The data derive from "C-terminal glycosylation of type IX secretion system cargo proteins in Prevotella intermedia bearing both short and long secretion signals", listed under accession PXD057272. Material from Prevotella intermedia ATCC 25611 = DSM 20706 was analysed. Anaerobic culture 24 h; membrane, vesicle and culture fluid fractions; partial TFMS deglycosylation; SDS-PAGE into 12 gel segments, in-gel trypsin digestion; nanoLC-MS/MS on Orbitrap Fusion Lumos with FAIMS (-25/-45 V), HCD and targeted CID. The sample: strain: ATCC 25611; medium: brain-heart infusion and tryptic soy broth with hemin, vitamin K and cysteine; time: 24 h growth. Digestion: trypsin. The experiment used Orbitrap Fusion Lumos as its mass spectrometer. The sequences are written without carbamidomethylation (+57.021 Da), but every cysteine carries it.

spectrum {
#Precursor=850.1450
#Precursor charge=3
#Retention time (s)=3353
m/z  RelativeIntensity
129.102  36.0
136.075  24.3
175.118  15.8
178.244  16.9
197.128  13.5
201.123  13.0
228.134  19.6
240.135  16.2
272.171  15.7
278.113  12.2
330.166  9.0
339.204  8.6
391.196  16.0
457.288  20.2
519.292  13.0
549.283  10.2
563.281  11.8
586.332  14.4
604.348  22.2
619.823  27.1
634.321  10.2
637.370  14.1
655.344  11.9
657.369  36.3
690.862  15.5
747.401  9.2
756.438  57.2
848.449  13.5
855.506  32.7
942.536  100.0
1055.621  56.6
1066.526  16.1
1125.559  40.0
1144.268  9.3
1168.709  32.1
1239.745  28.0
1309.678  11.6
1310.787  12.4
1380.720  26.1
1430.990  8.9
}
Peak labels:
y9 942.536
y7 756.438
y10 1055.621
b9 1125.559
y6 657.369
y8 855.506
y11 1168.709
y12 1239.745
b10(2+) 619.823
b12 1380.720
Imm-Y 136.075
y4 457.288
int(NI) 228.134
int(YNI) 391.196
y1 175.118
y2 272.171
b12(2+) 690.862
y5 586.332
b7 848.449
int(LS) 201.123
b4 519.292
y13 1310.787
int(YN) 278.113
b11(2+) 655.344
b9(2+) 563.281
b11 1309.678
b5 634.321
b13(2+) 747.401
int(IDT) 330.166
Candidates, best first:
  KYNIDTIYNLAALLSVVAEGKPR, almost certain
PTMs: none
Chemical formula: C116H190N30O34
Monoisotopic mass: 2547.4061 Da
Cleavages seen: 16 of 22
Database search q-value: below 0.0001